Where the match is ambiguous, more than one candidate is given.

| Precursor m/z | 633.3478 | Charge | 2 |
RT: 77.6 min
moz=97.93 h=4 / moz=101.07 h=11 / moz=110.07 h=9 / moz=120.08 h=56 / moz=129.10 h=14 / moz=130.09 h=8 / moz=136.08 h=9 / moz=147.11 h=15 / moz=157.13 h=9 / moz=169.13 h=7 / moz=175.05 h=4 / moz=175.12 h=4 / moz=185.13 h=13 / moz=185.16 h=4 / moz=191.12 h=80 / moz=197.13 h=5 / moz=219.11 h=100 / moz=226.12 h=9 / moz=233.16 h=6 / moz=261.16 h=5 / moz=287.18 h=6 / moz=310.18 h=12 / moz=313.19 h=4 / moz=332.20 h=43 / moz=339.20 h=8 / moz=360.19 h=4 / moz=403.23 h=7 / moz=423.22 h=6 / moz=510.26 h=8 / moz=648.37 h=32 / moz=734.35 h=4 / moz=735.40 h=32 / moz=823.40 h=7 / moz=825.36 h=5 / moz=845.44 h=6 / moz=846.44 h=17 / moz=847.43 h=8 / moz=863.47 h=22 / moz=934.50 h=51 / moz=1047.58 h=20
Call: AFLAQSPQLYK
Conf.: 99%
Chemical formula: C60H92N14O16 | Mass error: -0.4 ppm | Explained intensity: 87% | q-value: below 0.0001 | Taxon: Nematostella vectensis | Neutral mass: 1264.681 Da
Identified fragments: b2 (219.11), a2 (191.12), F immonium (120.08), y8 (934.50), b3 (332.20), y6 (735.40), y5 (648.37), y7 (863.47), y9 (1047.58), y7-NH3 (846.44), y1 (147.11), y1-H2O (129.10), LA internal (185.13), y2 (310.18), Q immonium (101.07), Y immonium (136.08), LA-CO internal (157.13), PQ internal (226.12), PQL internal (339.20), y1-NH3 (130.09), b4 (403.23), y7-H2O (845.44), FL-CO internal (233.16), FL internal (261.16), LAQ internal (313.19)

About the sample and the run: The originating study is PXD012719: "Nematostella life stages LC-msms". The sample was taken from Nematostella vectensis. The proteins had been digested by trypsin. Acquired on Q Exactive with HCD.